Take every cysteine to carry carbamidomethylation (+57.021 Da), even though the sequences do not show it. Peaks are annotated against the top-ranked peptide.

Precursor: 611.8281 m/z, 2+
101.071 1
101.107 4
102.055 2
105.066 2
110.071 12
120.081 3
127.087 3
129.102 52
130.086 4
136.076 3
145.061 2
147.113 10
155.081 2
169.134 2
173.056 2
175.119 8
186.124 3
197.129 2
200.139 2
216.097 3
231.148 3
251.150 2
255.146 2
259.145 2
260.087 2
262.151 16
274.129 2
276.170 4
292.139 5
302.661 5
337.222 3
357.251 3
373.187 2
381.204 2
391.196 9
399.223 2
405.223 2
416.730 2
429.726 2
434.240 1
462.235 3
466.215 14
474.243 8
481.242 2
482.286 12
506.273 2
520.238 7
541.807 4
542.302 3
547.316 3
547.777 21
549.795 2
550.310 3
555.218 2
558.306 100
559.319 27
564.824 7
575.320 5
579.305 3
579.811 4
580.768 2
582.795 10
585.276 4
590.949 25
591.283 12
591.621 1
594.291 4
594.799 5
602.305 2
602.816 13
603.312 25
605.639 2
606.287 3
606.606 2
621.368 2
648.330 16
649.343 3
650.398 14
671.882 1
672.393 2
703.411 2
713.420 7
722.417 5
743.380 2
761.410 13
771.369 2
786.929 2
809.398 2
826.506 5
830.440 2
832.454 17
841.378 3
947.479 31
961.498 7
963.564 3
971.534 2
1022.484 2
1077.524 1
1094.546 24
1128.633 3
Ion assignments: 175.12 = y1, 262.15 = y2, 520.24 = y4, 648.33 = y5, 761.41 = y6, 947.48 = y8, 474.24 = y8++, 1094.55 = y9, 547.78 = y9++, 276.17 = b2, 391.20 = b3, 462.24 = b4, 575.32 = b5, 703.41 = b6, 832.45 = b7, 416.73 = b7++, 961.50 = b8, 1077.52 = y9-NH3, 259.15 = b2-NH3, 373.19 = b3-H2O, 101.11 = a1, 434.24 = a4, 602.82 = precursor-H2O++, 603.31 = precursor-NH3++, 102.06 = immonium E, 120.08 = immonium F
Top candidate: KFDALKEESR (90%)
Mods: none; Calculated monoisotopic mass: 1221.6354 Da; Mass error: +5.1 ppm; Matched intensity: 35%; Bond coverage: 9 of 9; Measured neutral mass: 1221.642 Da; Residues whose order the peaks leave open: none

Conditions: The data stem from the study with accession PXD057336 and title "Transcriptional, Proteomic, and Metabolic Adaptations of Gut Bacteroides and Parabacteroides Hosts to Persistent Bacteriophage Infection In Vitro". Proteolysis: trypsin. Recorded with HCD fragmentation (instrument: Orbitrap Exploris 480).